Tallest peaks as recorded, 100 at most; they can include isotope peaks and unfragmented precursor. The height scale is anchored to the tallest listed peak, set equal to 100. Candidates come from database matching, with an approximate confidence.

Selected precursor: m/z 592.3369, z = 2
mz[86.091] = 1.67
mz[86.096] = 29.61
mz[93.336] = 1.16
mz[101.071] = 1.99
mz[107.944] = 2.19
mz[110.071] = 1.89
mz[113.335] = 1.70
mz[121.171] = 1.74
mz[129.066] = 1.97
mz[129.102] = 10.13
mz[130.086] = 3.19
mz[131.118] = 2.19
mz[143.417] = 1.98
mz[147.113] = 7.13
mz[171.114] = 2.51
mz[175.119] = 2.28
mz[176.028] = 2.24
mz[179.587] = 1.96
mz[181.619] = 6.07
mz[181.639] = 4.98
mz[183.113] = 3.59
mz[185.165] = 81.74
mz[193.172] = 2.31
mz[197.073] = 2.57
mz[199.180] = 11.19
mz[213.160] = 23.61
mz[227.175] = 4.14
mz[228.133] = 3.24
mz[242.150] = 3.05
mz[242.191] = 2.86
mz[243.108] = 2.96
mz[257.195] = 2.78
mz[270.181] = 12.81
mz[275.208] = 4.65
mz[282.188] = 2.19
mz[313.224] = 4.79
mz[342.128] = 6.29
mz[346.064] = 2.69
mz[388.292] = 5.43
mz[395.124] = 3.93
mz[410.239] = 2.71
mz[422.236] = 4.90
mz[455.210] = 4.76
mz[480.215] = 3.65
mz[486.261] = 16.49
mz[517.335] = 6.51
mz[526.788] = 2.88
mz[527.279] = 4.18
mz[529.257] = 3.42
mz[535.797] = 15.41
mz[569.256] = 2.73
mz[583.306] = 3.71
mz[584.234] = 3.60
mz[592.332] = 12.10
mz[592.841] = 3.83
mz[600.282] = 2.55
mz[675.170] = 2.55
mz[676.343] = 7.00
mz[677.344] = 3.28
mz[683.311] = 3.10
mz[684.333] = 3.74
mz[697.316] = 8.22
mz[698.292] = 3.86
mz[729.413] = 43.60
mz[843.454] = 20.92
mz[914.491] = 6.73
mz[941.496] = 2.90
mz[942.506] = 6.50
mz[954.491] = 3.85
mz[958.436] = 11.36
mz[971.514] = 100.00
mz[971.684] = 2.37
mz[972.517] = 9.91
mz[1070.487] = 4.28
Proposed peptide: LVGANPDEIKK
Confidence: almost certain, 99%
Mods: none; Calculated monoisotopic mass: 1182.6608 Da; Error: -1.3 ppm; Cleavages seen: 9 of 10; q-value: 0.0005; Source protein: Thioredoxin-like protein CXXS1 (CXXS1, Q8LDI5); Protein positions: 93-103; Protein's organism: Arabidopsis thaliana; Neutral mass: 1182.659 Da; Stretches of unproven order: P6-D7
Annotation:
971.51: y9
185.17: a2
729.41: y6
86.10: immonium L/I
213.16: b2
843.45: y7
486.26: y9²⁺
535.80: y10²⁺
270.18: b3
129.10: y1-H2O
972.52: y9 isotope
147.11: y1
914.49: y8
517.34: y4
342.13: internal PDE
388.29: y3
422.24: y7²⁺
275.21: y2
527.28: y10-NH3²⁺
954.49: y9-NH3
583.31: internal PDEIK
228.13: internal VGA
130.09: y1-NH3
243.11: internal GAN
526.79: y10-H2O²⁺
257.20: y2-H2O
101.07: internal GA-CO
129.07: internal GA

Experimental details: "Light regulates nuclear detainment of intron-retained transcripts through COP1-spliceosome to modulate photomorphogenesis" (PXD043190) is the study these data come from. Sample organism: Arabidopsis thaliana. Sample details: genotype: DCS3 overexpression (HA tag); treatment: immunoprecipitation bait DCS3 (HA tag). The enzyme used for digestion was trypsin. Mass spectrometer Orbitrap Fusion, fragmentation HCD.